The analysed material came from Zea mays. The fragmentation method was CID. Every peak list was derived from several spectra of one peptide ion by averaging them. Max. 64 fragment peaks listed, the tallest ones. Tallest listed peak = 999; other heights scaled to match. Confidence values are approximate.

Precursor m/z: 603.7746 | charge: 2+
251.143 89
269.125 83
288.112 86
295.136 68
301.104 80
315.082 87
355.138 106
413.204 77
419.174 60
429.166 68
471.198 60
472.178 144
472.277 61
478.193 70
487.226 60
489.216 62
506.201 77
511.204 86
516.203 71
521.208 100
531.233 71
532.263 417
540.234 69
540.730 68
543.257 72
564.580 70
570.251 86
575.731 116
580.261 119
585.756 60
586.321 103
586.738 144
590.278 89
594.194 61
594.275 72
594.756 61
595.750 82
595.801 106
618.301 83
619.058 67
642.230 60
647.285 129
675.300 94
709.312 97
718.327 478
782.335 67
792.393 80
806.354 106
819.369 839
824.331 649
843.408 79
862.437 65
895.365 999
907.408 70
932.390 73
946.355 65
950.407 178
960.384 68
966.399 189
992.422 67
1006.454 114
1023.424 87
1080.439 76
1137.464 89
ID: AGGAMTADEVER
P(correct): 0.90
Matched intensity: 29%
Backbone bonds with an ion: 5 of 11
Fragment assignments:
  288.112 internal TAD
  471.198 b6-18
  489.216 b6
  531.233 y10-17(2+)
  532.263 y4
  594.756 parent-18(2+)
  647.285 y5
  718.327 y6
  819.369 y7
  932.390 y8-18
  950.407 y8